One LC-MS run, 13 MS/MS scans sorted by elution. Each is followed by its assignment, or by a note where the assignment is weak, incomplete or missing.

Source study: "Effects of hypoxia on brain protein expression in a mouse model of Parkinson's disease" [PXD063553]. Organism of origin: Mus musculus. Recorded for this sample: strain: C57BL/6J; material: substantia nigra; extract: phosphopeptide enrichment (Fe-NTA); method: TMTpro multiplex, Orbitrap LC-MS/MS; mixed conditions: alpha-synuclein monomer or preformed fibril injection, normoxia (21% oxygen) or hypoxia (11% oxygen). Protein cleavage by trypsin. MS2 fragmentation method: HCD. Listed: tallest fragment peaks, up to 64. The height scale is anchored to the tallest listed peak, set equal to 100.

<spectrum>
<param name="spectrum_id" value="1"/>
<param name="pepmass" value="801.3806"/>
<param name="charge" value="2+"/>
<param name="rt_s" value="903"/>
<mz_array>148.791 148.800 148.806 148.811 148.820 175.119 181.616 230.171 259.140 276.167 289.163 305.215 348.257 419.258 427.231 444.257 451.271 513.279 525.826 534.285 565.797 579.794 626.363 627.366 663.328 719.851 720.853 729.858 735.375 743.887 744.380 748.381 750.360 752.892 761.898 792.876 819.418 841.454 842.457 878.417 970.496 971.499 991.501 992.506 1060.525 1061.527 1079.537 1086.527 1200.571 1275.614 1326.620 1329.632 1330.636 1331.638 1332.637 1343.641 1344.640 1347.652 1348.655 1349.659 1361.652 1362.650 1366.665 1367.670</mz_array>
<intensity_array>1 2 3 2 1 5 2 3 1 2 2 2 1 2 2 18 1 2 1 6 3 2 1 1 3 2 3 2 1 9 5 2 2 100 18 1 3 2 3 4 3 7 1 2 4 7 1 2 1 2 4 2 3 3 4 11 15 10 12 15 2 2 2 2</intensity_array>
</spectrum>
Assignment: (+304.21)-NDESQLS(+79.97)PATR (prob. 99%)
Protein's organism: Mus musculus
Fragment ions:
- 175.119: y1
- 276.167: y2
- 444.257: y4
- 419.258: b1
- 534.285: b2
- 663.328: b3
- 750.360: b4
- 878.417: b5
- 991.501: b6
- 259.140: y2-NH3
- 427.231: y4-NH3
- 513.279: y5-H3PO4
- 626.363: y6-H3PO4
- 841.454: y8-H3PO4
- 970.496: y9-H3PO4
- 1060.525: b7-H3PO4
- 305.215: intact tag

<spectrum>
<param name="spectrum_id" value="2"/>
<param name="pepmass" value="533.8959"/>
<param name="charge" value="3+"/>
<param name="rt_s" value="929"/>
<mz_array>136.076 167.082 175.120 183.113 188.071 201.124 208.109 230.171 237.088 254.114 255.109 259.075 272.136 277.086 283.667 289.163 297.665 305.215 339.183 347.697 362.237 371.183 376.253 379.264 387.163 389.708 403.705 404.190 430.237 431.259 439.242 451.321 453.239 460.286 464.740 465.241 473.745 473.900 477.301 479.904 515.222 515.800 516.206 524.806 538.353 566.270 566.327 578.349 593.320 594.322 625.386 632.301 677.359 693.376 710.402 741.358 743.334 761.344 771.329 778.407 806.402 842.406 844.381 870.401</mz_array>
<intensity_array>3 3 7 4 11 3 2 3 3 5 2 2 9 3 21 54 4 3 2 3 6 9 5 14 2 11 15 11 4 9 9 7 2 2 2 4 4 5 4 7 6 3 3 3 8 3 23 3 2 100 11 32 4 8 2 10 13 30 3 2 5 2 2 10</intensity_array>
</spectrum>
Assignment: (+304.21)-GS(+79.97)YM(+15.99)EVEDNR (prob. 99%)
Protein's organism: Mus musculus
Fragment ions:
- 175.120: y1
- 289.163: y2
- 404.190: y3
- 632.301: y5
- 761.344: y6
- 362.237: b1
- 272.136: y2-NH3
- 387.163: y3-NH3
- 515.222: y4-H2O
- 516.206: y4-NH3
- 743.334: y6-H2O
- 844.381: y7-CH4SO
- 431.259: b2-H3PO4
- 594.322: b3-H3PO4
- 741.358: b4-H3PO4
- 870.401: b5-H3PO4
- 259.075: int. M(+15.99)E-H2O
- 277.086: int. M(+15.99)E
- 136.076: imm. Y
- 305.215: intact tag

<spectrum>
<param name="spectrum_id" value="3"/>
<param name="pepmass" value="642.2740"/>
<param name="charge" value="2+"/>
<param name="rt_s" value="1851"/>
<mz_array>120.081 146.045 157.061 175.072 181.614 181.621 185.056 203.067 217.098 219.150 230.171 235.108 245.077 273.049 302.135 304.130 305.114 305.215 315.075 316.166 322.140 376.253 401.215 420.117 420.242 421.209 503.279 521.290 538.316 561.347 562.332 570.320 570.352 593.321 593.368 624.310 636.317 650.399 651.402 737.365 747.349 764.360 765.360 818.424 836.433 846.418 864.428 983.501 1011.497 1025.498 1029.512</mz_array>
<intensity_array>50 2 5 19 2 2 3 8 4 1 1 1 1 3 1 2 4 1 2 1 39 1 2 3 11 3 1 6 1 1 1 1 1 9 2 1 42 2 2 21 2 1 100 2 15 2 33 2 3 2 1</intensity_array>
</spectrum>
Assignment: (+304.21)-DTDEVFS(+79.97)S (prob. 85%) or (+304.21)-DTDEVFSS(+79.97) (prob. 15%)
Same sequence; the site is what is uncertain.
Protein's organism: Mus musculus
Fragment ions (best match):
- 273.049: y2
- 420.117: y3
- 420.242: b1
- 521.290: b2
- 636.317: b3
- 765.360: b4
- 864.428: b5
- 1011.497: b6
- 175.072: y2-H3PO4
- 322.140: y3-H3PO4
- 421.209: y4-H3PO4
- 503.279: b2-H2O
- 747.349: b4-H2O
- 846.418: b5-H2O
- 737.365: a4
- 836.433: a5
- 983.501: a6
- 245.077: int. DE
- 315.075: int. FS(+79.97)
- 120.081: imm. F
- 305.215: intact tag

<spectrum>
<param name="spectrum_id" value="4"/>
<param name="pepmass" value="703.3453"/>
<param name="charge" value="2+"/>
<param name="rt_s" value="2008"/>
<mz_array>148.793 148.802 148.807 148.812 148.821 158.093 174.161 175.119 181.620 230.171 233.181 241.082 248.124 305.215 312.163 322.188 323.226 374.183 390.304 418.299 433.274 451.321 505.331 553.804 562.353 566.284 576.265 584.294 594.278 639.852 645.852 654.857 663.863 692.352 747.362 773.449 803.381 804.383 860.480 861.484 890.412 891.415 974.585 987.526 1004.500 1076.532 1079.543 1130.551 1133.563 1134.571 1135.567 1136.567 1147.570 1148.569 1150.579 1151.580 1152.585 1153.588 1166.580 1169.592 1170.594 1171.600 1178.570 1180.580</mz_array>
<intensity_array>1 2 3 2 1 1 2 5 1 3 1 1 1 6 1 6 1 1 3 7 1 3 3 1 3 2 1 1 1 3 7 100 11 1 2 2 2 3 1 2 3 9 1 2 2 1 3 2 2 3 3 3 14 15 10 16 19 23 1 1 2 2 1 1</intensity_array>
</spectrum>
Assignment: (+304.21)-LSGPGGSGS(+79.97)FR (prob. 85%) or (+304.21)-LSGPGGS(+79.97)GSFR (prob. 5%)
Same sequence; the site is what is uncertain.
Protein's organism: Mus musculus
Fragment ions (best match):
- 175.119: y1
- 322.188: y2
- 418.299: b1
- 505.331: b2
- 562.353: b3
- 773.449: b6
- 860.480: b7
- 158.093: y1-NH3
- 803.381: y9-H3PO4
- 890.412: y10-H3PO4
- 390.304: a1
- 305.215: intact tag

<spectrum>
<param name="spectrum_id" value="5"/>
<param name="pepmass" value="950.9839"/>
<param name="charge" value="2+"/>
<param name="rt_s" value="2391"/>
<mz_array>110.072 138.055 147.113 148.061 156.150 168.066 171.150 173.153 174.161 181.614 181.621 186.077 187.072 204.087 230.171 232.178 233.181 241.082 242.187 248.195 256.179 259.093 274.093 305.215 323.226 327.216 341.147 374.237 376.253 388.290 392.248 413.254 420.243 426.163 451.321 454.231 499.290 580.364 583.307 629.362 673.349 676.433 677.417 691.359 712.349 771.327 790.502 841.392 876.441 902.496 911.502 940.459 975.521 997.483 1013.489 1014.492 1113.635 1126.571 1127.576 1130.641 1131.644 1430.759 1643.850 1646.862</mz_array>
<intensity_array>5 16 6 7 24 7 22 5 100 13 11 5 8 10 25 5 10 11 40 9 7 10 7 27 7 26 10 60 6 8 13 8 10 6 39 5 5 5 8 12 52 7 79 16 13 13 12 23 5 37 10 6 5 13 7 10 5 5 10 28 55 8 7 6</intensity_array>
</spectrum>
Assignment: (+304.21)-SPS(+79.97)DPGGELPEK(+304.21) (prob. 75%) or (+304.21)-S(+79.97)PSDPGGELPEK(+304.21) (prob. 20%)
Same sequence; the site is what is uncertain.
Protein's organism: Mus musculus
Fragment ions (best match):
- 451.321: y1
- 580.364: y2
- 677.417: y3
- 790.502: y4
- 1130.641: y8
- 392.248: b1
- 771.327: b4
- 673.349: b4-H3PO4
- 1013.489: b8-H3PO4
- 1126.571: b9-H3PO4
- 341.147: int. PGGE
- 454.231: int. PGGEL
- 305.215: intact tag

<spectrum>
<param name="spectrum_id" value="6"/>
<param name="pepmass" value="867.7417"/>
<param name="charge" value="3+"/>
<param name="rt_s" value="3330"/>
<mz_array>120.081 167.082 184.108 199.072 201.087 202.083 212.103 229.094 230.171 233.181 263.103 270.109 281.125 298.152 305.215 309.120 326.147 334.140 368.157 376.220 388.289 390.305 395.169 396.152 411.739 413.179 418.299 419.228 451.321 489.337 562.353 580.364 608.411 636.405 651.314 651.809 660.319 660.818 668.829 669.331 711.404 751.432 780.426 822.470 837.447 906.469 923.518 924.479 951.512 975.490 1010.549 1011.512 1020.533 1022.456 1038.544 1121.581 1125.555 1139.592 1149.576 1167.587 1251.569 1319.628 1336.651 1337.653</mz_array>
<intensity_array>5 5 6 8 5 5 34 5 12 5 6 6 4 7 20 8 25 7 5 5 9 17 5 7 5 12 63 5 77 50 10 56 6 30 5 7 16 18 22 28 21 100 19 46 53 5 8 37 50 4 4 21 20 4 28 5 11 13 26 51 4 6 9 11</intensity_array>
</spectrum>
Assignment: (+304.21)-IAFDAESEPNNSSGS(+79.97)MEK(+304.21) (prob. 99%)
Protein's organism: Mus musculus
Fragment ions:
- 451.321: y1
- 580.364: y2
- 711.404: y3
- 1022.456: y6
- 418.299: b1
- 489.337: b2
- 636.405: b3
- 751.432: b4
- 822.470: b5
- 951.512: b6
- 1038.544: b7
- 1167.587: b8
- 562.353: y2-H2O
- 780.426: y4-H3PO4
- 837.447: y5-H3PO4
- 419.228: y5-H3PO4^2
- 924.479: y6-H3PO4
- 1011.512: y7-H3PO4
- 1125.555: y8-H3PO4
- 1336.651: y10-H3PO4
- 668.829: y10-H3PO4^2
- 1020.533: b7-H2O
- 1149.576: b8-H2O
- 390.305: a1
- 608.411: a3
- 923.518: a6
- 1010.549: a7
- 1139.592: a8
- 184.108: int. PN-CO
- 201.087: int. AE
- 202.083: int. NS
- 212.103: int. PN
- 229.094: int. NN
- 263.103: int. FD
- 326.147: int. PNN
- 334.140: int. AFD
- 413.179: int. PNNS
- 120.081: imm. F
- 305.215: intact tag
- 669.331: y10-H3PO4^2 M+1
- 1337.653: y10-H3PO4 M+1

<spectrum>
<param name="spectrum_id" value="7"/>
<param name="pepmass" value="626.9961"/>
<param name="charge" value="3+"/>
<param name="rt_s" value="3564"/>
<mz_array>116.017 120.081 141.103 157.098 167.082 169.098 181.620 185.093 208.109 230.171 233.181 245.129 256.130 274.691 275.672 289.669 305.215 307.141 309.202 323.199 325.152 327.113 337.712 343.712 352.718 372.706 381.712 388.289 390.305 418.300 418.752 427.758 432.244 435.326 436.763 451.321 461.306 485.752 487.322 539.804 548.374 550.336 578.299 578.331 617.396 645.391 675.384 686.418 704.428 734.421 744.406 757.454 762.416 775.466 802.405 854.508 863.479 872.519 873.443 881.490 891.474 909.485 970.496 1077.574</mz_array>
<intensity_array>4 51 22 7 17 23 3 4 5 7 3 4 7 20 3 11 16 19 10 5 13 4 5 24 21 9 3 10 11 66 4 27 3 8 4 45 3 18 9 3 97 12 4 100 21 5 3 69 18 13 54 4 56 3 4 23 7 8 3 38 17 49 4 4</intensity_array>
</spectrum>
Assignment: (+304.21)-LC(+57.02)PSFPASS(+79.97)PK(+304.21) (prob. 99%)
Protein's organism: Mus musculus
Fragment ions:
- 451.321: y1
- 548.374: y2
- 274.691: y2^2
- 802.405: y4
- 873.443: y5
- 970.496: y6
- 485.752: y6^2
- 418.300: b1
- 578.331: b2
- 675.384: b3
- 762.416: b4
- 909.485: b5
- 1077.574: b7
- 617.396: y3-H3PO4
- 309.202: y3-H3PO4^2
- 704.428: y4-H3PO4
- 352.718: y4-H3PO4^2
- 775.466: y5-H3PO4
- 872.519: y6-H3PO4
- 436.763: y6-H3PO4^2
- 744.406: b4-H2O
- 891.474: b5-H2O
- 390.305: a1
- 550.336: a2
- 734.421: a4
- 881.490: a5
- 141.103: int. PA-CO
- 157.098: int. PS-CO
- 167.082: int. PS-H2O
- 169.098: int. PA
- 185.093: int. PS
- 245.129: int. FP
- 256.130: int. PAS
- 120.081: imm. F
- 305.215: intact tag

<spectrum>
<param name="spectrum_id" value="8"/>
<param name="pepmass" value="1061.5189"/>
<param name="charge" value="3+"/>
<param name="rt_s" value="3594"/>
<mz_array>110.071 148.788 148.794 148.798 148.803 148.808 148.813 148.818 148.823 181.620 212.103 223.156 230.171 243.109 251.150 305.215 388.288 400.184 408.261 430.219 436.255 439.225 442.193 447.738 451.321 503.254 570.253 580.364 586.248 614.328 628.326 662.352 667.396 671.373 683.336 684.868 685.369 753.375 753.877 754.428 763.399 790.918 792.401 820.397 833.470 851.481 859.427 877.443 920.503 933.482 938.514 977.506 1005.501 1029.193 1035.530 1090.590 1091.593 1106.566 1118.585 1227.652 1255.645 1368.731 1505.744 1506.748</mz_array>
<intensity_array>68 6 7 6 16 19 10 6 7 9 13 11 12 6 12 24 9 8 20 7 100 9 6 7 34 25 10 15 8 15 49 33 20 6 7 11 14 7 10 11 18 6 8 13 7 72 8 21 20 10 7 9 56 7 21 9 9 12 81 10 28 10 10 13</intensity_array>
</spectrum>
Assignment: (+304.21)-MPETNQLHLPNPSSQADS(+79.97)PSSEK(+304.21) (prob. 98%)
Protein's organism: Mus musculus
Fragment ions:
- 451.321: y1
- 580.364: y2
- 667.396: y3
- 754.428: y4
- 851.481: y5
- 436.255: b1
- 662.352: b3
- 763.399: b4
- 877.443: b5
- 1005.501: b6
- 1118.585: b7
- 1255.645: b8
- 628.326: b8^2
- 1368.731: b9
- 684.868: b9^2
- 833.470: y5-H2O
- 920.503: y6-H3PO4
- 1035.530: y7-H3PO4
- 1106.566: y8-H3PO4
- 1505.744: y12-H3PO4
- 753.375: y12-H3PO4^2
- 859.427: b5-H2O
- 408.261: a1
- 977.506: a6
- 1090.590: a7
- 1227.652: a8
- 212.103: int. PN
- 223.156: int. LH-CO
- 243.109: int. NQ
- 251.150: int. LH
- 400.184: int. PSSQ
- 442.193: int. PETN
- 570.253: int. PETNQ
- 586.248: int. PSSQAD
- 683.336: int. PETNQL
- 110.071: imm. H
- 305.215: intact tag
- 685.369: b9^2 M+1
- 753.877: y12-H3PO4^2 M+1
- 1091.593: a7 M+1
- 1506.748: y12-H3PO4 M+1

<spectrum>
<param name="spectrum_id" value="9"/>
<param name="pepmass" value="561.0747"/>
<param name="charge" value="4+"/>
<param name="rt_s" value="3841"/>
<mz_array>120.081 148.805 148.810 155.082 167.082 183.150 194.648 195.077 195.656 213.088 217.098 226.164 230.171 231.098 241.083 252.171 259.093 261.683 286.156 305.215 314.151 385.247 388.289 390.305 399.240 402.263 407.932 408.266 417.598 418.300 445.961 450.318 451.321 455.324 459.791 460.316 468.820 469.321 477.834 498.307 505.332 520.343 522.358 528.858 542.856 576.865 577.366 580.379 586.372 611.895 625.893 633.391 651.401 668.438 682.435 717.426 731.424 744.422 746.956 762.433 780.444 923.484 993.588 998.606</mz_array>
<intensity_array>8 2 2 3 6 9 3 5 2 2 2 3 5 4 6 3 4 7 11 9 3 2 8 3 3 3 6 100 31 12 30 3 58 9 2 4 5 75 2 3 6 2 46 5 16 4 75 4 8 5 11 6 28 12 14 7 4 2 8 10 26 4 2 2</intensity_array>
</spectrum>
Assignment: (+304.21)-ISK(+304.21)FS(+79.97)PIEEAK(+304.21) (prob. 99%)
Protein's organism: Mus musculus
Fragment ions:
- 451.321: y1
- 226.164: y1^2
- 522.358: y2
- 261.683: y2^2
- 651.401: y3
- 780.444: y4
- 418.300: b1
- 505.332: b2
- 469.321: b3^2
- 542.856: b4^2
- 731.424: b7^2
- 633.391: y3-H2O
- 762.433: y4-H2O
- 460.316: b3-H2O^2
- 577.366: b5-H3PO4^2
- 625.893: b6-H3PO4^2
- 682.435: b7-H3PO4^2
- 746.956: b8-H3PO4^2
- 390.305: a1
- 231.098: int. EE-CO
- 241.083: int. EE-H2O
- 259.093: int. EE
- 520.343: int. SK(+304.21)
- 580.379: int. K(+304.21)F
- 120.081: imm. F
- 305.215: intact tag

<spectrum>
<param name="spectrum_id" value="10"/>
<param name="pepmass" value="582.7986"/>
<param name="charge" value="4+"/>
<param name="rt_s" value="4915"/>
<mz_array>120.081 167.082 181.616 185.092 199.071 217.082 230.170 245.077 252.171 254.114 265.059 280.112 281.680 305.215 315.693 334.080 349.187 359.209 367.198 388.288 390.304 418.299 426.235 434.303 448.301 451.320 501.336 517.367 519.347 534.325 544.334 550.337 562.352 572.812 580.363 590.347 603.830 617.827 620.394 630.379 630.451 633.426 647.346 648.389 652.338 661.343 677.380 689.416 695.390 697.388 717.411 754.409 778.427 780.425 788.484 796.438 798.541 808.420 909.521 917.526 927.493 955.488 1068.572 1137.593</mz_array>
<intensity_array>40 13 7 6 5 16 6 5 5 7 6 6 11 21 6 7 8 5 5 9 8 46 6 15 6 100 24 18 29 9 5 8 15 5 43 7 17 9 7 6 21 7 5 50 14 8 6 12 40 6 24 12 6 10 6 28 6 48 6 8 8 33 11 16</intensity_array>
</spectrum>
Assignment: (+304.21)-LTEC(+57.02)FLS(+79.97)PSLTDEK(+304.21) (prob. 95%)
Fragment ions:
- 451.320: y1
- 580.363: y2
- 695.390: y3
- 796.438: y4
- 909.521: y5
- 418.299: b1
- 519.347: b2
- 648.389: b3
- 808.420: b4
- 955.488: b5
- 1068.572: b6
- 562.352: y2-H2O
- 281.680: y2-H2O^2
- 677.380: y3-H2O
- 778.427: y4-H2O
- 501.336: b2-H2O
- 630.379: b3-H2O
- 1137.593: b7-H3PO4
- 390.304: a1
- 620.394: a3
- 780.425: a4
- 927.493: a5
- 167.082: int. PS-H2O
- 185.092: int. PS
- 199.071: int. TD-H2O
- 217.082: int. TD
- 245.077: int. DE
- 265.059: int. S(+79.97)P
- 120.081: imm. F
- 305.215: intact tag

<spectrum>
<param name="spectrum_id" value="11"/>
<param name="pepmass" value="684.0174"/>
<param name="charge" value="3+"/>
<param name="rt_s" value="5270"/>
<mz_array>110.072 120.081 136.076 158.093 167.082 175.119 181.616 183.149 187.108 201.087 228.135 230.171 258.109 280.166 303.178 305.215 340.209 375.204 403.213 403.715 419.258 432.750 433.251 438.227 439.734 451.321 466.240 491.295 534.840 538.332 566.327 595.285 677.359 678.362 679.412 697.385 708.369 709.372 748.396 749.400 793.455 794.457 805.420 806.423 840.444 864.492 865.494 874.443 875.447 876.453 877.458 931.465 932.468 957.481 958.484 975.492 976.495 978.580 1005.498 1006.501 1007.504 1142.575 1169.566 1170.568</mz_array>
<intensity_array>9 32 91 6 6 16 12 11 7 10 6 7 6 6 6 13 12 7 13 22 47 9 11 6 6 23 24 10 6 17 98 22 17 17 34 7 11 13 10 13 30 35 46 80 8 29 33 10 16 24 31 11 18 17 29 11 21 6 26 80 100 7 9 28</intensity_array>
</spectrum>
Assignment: (+304.21)-NFLNALTS(+79.97)PIEYQR (prob. 90%) or (+304.21)-NFLNALT(+79.97)SPIEYQR (prob. 10%)
Same sequence; the site is what is uncertain.
Protein's organism: Mus musculus
Fragment ions (best match):
- 175.119: y1
- 303.178: y2
- 466.240: y3
- 595.285: y4
- 708.369: y5
- 805.420: y6
- 403.213: y6^2
- 419.258: b1
- 566.327: b2
- 679.412: b3
- 793.455: b4
- 864.492: b5
- 158.093: y1-NH3
- 874.443: y7-H3PO4
- 975.492: y8-H3PO4
- 538.332: a2
- 375.204: int. FLN
- 120.081: imm. F
- 136.076: imm. Y
- 305.215: intact tag
- 865.494: b5 M+1

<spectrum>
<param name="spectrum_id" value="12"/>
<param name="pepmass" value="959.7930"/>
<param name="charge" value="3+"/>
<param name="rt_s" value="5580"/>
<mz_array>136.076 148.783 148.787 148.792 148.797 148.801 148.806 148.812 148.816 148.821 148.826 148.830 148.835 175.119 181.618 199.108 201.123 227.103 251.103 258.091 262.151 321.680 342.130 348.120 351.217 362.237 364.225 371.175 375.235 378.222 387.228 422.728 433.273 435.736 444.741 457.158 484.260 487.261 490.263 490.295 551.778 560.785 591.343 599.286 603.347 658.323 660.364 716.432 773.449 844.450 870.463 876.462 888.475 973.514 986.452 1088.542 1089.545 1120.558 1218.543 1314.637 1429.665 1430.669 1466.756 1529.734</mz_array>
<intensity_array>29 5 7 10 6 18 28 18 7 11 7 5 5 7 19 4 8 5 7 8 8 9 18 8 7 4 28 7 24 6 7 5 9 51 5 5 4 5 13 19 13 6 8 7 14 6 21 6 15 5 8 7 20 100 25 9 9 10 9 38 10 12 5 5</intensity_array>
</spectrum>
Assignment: (+304.21)-GAGTS(+79.97)LDYSLVDPEDPC(+57.02)ILDISR (prob. 98%)
Protein's organism: Mus musculus
Fragment ions:
- 175.119: y1
- 262.151: y2
- 375.235: y3
- 490.263: y4
- 603.347: y5
- 716.432: y6
- 876.462: y7
- 973.514: y8
- 487.261: y8^2
- 1088.542: y9
- 1314.637: y11
- 1429.665: y12
- 362.237: b1
- 433.273: b2
- 490.295: b3
- 591.343: b4
- 986.452: b7
- 660.364: b5-H3PO4
- 773.449: b6-H3PO4
- 888.475: b7-H3PO4
- 1218.543: b9-H2O
- 199.108: int. PE-CO
- 201.123: int. SL
- 227.103: int. PE
- 251.103: int. YS
- 258.091: int. PC(+57.02)
- 342.130: int. DPE
- 371.175: int. PC(+57.02)I
- 457.158: int. DPED
- 484.260: int. PC(+57.02)IL
- 599.286: int. PC(+57.02)ILD
- 136.076: imm. Y
- 1089.545: y9 M+1
- 1430.669: y12 M+1

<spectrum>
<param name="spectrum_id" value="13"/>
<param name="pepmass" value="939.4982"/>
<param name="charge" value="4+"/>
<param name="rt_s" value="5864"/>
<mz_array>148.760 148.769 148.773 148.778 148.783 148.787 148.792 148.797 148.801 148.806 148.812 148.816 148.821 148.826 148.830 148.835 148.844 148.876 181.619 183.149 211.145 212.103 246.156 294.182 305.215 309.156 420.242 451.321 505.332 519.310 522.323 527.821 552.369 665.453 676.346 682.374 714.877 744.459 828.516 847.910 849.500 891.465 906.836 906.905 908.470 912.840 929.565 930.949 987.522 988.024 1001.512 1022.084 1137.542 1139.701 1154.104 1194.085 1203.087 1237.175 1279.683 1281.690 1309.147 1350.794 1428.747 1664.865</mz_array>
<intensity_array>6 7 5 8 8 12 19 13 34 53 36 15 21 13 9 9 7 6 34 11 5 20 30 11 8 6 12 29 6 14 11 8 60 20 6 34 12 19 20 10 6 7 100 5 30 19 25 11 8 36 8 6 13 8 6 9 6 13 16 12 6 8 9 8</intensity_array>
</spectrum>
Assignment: (+304.21)-DVYPEPPSRT(+79.97)PAPSPQTSLPNPITYLTK(+304.21) (prob. 45%) or (+304.21)-DVYPEPPS(+79.97)RTPAPSPQTSLPNPITYLTK(+304.21) (prob. 40%)
Same sequence; the site is what is uncertain.
Protein's organism: Mus musculus
Fragment ions (best match):
- 451.321: y1
- 552.369: y2
- 665.453: y3
- 828.516: y4
- 929.565: y5
- 1139.701: y7
- 1350.794: y9
- 420.242: b1
- 519.310: b2
- 682.374: b3
- 908.470: b5
- 847.910: b12^2
- 1203.087: b19^2
- 1022.084: y16-H2O^2
- 1428.747: b10-H3PO4
- 714.877: b10-H3PO4^2
- 930.949: b14-H2O^2
- 1137.542: b18-H2O^2
- 1154.104: b19-H3PO4^2
- 1194.085: b19-H2O^2
- 309.156: int. PNP
- 305.215: intact tag